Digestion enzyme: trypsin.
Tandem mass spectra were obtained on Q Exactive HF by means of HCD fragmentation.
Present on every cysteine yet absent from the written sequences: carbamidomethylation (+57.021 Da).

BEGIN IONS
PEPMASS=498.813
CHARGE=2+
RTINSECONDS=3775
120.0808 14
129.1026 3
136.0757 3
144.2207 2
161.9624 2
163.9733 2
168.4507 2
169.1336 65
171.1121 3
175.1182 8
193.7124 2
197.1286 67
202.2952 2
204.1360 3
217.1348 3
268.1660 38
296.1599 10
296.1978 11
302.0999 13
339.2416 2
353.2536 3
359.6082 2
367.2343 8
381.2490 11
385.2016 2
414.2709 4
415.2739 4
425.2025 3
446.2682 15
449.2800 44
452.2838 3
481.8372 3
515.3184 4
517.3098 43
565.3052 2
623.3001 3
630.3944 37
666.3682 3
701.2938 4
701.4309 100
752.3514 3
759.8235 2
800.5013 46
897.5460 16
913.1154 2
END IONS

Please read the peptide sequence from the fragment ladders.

Precursor m/z 498.813, charge 2+, neutral mass 995.611 Da.

Reading the y ions from the C-terminus, with water plus a proton (19.018) as the start:
y1 175.1182: +156.1004 = R
y ion 446.2682: +271.1500 = an open gap
y ion 517.3098: +71.0416 = A
y ion 630.3944: +113.0846 = L/I
y ion 701.4309: +71.0365 = A
y ion 800.5013: +99.0704 = V
y ion 897.5460: +97.0447 = P
From the last y ion up to MH+: 99.07 = V

With a proton (1.007) as the starting point, the b ladder from the N-terminus reads:
b2 197.1286: +196.1213 = a gap that may be P + V (this step gives no order)
b3 296.1978: +99.0692 = V
b4 367.2343: +71.0365 = A

Reading, N- to C-terminus: VPVALA[gap 271.1500]R (unresolved stretches are given as masses). L stands for leucine or isoleucine, which have the same mass.

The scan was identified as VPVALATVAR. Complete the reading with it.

Gap 271.1500 -> TVA (271.153)
Peptide mass: 995.613 Da (calculated).

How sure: 99%
Assigned peaks: y7 (701.4309) | b2 (197.1286) | a2 (169.1336) | y8 (800.5013) | y9(2+) (449.2800) | y5 (517.3098) | internal-PVA (268.1660) | y6 (630.3944) | y9 (897.5460) | y4 (446.2682) | internal-PVAL (381.2490) | b3 (296.1978) | y1 (175.1182) | b4 (367.2343) | internal-PVALA (452.2838) | internal-VA (171.1121) | a4 (339.2416)